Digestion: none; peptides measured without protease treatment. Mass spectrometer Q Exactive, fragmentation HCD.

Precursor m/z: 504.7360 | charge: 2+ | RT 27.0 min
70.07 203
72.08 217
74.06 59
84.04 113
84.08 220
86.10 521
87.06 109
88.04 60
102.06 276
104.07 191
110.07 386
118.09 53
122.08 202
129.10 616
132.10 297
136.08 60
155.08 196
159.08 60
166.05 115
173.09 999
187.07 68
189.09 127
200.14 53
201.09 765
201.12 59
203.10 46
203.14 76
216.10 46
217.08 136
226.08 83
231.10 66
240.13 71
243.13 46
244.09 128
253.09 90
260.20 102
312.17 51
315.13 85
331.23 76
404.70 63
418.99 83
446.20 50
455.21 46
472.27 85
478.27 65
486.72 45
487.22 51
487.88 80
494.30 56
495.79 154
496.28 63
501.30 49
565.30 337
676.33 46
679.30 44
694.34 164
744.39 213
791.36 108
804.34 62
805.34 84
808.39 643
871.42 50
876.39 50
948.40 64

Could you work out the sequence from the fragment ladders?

The precursor, m/z 504.7360 with charge state 2+, has neutral mass 1007.457 Da.

y ladder, read from the C-terminal end, beginning with water plus a proton (19.018):
y1 132.10: +113.08 = L/I
y2 260.20: +128.10 = K
y3 331.23: +71.03 = A
y4 478.27: +147.04 = M(+15.99)
y5 565.30: +87.03 = S
y6 694.34: +129.04 = E
y7 808.39: +114.05 = N
Mass difference, last y ion to MH+: 200.07 = a gap, perhaps A + E, or C + P

The b-ion series, read from the N-terminus, with a start of 1.007 (one proton):
b2 201.09: +200.08 = a gap, perhaps A + E
b3 315.13: +114.04 = N

These steps get as far as [200.08]NESM(ox)AKL, leaving the gaps open. L = Leu or Ile.

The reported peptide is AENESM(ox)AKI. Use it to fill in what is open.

AE weighs 200.080, for the gap of 200.08.
Its calculated mass is 1007.459 Da, and the precursor gives 1007.457.

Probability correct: 99%
Ions assigned:
173.09 a2
201.09 b2
808.39 y7
86.10 Imm-L/I
565.30 y5
132.10 y1
102.06 Imm-E
84.08 Imm-K-NH3
744.39 y7-CH4SO
694.34 y6
217.08 internal-ES
244.09 internal-EN
189.09 internal-ES-CO
84.04 Imm-E-H2O
87.06 Imm-N
791.36 y7-NH3
260.20 y2
315.13 b3
226.08 internal-EN-H2O
331.23 y3
478.27 y4
404.70 y7++
200.14 internal-AK
501.30 y5-CH4SO
676.33 y6-H2O
216.10 internal-EN-CO